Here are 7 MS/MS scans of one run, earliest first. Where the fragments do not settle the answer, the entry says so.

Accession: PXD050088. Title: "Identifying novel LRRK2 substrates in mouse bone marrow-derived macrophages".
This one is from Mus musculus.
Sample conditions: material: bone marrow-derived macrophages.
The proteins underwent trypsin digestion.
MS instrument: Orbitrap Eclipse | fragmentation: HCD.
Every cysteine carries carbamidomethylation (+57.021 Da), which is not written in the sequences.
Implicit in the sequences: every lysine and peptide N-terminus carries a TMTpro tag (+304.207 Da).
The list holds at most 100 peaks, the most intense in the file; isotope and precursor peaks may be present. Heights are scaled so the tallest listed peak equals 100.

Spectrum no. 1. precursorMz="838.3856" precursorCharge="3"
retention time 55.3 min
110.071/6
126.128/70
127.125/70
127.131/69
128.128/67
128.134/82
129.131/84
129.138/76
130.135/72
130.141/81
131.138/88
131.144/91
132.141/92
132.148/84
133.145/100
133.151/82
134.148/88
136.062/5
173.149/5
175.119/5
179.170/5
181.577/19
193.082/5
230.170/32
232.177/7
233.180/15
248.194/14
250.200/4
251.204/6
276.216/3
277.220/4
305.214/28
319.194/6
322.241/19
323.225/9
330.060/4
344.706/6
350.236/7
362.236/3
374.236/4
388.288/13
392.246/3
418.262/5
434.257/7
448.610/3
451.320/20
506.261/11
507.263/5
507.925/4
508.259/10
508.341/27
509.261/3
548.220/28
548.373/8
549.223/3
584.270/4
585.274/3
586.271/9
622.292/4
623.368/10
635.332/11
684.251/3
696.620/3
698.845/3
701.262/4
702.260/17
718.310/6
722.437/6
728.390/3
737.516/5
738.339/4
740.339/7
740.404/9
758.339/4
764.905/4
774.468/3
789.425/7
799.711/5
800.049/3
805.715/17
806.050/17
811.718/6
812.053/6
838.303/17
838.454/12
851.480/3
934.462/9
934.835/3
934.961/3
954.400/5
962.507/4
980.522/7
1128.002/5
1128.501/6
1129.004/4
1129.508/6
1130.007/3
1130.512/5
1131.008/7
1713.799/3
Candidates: no confident match

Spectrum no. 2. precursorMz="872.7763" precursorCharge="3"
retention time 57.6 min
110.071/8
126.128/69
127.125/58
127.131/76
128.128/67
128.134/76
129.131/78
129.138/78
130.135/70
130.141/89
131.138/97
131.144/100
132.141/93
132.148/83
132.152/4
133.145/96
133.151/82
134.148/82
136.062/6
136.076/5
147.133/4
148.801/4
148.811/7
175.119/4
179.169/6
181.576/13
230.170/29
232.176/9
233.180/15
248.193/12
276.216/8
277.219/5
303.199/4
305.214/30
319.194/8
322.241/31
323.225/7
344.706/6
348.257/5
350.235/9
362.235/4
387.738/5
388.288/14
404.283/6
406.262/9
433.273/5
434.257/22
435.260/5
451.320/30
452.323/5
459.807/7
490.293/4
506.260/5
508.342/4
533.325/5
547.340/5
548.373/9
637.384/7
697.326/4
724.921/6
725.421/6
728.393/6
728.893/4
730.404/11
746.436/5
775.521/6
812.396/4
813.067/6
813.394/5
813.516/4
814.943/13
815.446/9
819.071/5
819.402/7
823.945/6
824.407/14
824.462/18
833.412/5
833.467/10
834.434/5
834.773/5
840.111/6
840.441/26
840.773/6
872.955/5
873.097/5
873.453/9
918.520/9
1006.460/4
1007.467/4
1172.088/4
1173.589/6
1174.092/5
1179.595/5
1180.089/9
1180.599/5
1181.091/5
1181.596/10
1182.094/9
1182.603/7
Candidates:
* GEPGSPAGRGERGFQGS[+79.9663]PGK	30%
Ions assigned: 131.144 tag reporter, 131.138 tag reporter, 133.145 tag reporter, 132.141 tag reporter, 130.141 tag reporter, 132.148 tag reporter, 133.151 tag reporter, 134.148 tag reporter, 129.131 tag reporter, 129.138 tag reporter, 128.134 tag reporter, 127.131 tag reporter, 130.135 tag reporter, 126.128 tag reporter, 128.128 tag reporter, 127.125 tag reporter, 305.214 cleaved tag, 451.320 y1, 728.393 b12 2+, 840.111 p-H3PO4 3+, 452.323 y1 isotope, 1006.460 b17 2+, 728.893 b12 2+ isotope, 132.152 tag reporter, 508.342 y2, 303.199 y3 2+, 812.396 y5-NH3, 362.235 b1

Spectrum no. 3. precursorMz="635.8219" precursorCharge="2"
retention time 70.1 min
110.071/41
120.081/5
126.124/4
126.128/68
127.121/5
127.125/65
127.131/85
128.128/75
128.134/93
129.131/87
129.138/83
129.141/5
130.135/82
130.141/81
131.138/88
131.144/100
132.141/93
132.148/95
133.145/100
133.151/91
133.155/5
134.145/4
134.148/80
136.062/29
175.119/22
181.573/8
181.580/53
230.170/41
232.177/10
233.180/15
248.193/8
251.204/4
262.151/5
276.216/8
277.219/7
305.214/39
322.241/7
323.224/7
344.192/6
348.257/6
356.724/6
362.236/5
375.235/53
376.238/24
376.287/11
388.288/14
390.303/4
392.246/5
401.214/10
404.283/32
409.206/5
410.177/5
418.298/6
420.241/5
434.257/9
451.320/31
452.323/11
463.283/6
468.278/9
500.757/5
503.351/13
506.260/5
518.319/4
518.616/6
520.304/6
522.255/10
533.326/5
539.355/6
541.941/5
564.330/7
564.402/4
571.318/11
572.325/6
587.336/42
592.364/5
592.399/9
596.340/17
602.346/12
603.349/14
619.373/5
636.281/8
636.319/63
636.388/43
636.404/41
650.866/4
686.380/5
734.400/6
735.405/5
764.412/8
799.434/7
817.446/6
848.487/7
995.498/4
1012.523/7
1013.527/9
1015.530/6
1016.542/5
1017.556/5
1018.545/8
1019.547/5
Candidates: none found

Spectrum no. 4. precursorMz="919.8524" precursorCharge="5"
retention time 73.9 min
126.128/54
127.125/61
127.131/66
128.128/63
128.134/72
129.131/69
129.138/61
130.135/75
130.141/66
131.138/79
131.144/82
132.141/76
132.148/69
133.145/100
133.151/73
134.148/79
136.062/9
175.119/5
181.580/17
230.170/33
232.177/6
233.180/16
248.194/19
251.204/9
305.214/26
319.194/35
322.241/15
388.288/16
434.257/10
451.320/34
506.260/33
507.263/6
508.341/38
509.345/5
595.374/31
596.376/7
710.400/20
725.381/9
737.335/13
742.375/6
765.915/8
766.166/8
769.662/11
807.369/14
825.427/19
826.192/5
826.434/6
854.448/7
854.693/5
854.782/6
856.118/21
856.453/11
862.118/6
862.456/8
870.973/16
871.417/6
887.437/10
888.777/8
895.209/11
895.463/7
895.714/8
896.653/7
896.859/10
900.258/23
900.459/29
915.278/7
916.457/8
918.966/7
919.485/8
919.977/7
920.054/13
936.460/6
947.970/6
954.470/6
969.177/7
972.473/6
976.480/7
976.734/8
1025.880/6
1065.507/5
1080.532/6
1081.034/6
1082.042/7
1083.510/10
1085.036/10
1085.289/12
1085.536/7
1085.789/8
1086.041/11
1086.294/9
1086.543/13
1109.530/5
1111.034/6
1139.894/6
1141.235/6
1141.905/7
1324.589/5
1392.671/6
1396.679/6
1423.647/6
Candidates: unknown

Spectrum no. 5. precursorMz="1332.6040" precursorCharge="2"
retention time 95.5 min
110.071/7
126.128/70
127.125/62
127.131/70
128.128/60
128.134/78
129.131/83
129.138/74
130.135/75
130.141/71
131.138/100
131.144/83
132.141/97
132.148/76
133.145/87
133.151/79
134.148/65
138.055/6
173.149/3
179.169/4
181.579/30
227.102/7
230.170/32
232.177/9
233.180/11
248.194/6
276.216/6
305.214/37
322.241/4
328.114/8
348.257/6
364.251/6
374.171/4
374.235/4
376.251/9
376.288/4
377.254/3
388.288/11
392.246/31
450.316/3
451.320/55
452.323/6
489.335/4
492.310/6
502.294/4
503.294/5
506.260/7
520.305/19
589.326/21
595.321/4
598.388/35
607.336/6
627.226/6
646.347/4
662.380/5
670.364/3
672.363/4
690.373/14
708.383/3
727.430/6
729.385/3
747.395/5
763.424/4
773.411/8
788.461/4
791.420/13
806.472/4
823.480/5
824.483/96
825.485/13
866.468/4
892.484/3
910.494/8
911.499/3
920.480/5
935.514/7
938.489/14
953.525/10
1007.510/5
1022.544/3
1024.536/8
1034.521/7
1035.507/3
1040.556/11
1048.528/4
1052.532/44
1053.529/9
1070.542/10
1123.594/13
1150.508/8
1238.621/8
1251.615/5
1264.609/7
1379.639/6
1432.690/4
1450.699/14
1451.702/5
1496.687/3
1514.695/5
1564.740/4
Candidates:
* SQSTT[+79.9663]FNPDDM[+15.9949]SEPEFK	80%
* SQST[+79.9663]TFNPDDM[+15.9949]SEPEFK	15%
Localization is not certain.
Ions assigned, taking the likeliest candidate: 131.138 tag reporter, 132.141 tag reporter, 824.483 y4, 133.145 tag reporter, 131.144 tag reporter, 129.131 tag reporter, 133.151 tag reporter, 128.134 tag reporter, 132.148 tag reporter, 130.135 tag reporter, 129.138 tag reporter, 130.141 tag reporter, 126.128 tag reporter, 127.131 tag reporter, 134.148 tag reporter, 127.125 tag reporter, 128.128 tag reporter, 451.320 y1, 1052.532 b7-H3PO4, 305.214 cleaved tag, 598.388 y2, 392.246 b1, 589.326 b3-H2O, 520.305 b2, 1450.699 y10-CH4SO, 690.373 b4-H2O, 938.489 b6-H3PO4, 1123.594 y7-CH4SO, 825.485 y4 isotope, 791.420 b5-H3PO4, 1040.556 y6, 953.525 y5, 1053.529 b7-H3PO4 isotope, 1150.508 b7, 328.114 int PDD, 1238.621 y8-CH4SO, 227.102 int EP, 1264.609 b9-H3PO4, 935.514 y5-H2O, 492.310 a2, 607.336 b3, 727.430 y3, 1379.639 b10-H3PO4, 452.323 y1 isotope, 364.251 a1, 1451.702 y10-CH4SO isotope, 1514.695 y10, 1564.740 y11-CH4SO, 374.171 int PEF, 806.472 y4-H2O, 502.294 b2-H2O, 708.383 b4, 1496.687 y10-H2O, 1022.544 y6-H2O

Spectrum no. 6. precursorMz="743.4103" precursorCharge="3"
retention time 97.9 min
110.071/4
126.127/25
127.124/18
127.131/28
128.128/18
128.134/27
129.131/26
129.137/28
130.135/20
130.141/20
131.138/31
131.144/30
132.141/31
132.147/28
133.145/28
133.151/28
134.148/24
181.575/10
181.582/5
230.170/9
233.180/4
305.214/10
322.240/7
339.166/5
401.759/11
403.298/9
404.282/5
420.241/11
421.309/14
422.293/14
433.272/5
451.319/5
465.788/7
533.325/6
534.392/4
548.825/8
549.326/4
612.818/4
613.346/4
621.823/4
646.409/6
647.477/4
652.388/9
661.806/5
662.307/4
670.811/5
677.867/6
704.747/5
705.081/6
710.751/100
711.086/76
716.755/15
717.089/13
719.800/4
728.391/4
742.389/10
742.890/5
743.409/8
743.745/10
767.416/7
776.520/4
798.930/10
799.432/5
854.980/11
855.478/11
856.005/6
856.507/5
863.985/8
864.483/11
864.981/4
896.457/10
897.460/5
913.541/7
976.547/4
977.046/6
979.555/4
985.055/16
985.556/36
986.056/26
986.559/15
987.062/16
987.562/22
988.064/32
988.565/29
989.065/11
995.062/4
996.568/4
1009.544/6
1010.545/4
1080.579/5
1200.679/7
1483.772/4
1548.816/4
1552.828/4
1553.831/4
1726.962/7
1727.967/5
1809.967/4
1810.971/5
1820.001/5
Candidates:
* IVYRDGLWGPDQHVLR	50%
Ions assigned: 132.141 tag reporter, 131.138 tag reporter, 131.144 tag reporter, 127.131 tag reporter, 129.137 tag reporter, 133.145 tag reporter, 133.151 tag reporter, 132.147 tag reporter, 128.134 tag reporter, 129.131 tag reporter, 126.127 tag reporter, 134.148 tag reporter, 130.135 tag reporter, 130.141 tag reporter, 128.128 tag reporter, 127.124 tag reporter, 305.214 cleaved tag, 743.745 p 3+ isotope, 652.388 y5, 743.409 p 3+, 767.416 y6, 110.071 H immonium, 1548.816 y13

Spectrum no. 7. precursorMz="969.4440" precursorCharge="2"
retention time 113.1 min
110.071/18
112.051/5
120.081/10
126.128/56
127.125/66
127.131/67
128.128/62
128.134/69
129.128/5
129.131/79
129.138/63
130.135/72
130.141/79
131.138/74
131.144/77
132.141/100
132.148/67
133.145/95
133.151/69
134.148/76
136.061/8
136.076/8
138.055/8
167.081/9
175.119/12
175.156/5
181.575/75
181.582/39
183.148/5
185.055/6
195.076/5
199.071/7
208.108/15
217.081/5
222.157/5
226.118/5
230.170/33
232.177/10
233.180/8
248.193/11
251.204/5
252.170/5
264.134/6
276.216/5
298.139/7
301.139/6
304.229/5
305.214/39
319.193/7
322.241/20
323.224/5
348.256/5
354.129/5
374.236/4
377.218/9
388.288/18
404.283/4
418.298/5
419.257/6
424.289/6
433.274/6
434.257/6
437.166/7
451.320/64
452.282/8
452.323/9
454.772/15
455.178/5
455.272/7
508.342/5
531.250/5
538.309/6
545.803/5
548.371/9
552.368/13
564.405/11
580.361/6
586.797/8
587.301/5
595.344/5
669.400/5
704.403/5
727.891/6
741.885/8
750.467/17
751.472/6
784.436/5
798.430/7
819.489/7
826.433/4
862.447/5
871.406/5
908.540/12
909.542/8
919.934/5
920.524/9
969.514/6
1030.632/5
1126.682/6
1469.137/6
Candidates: not identified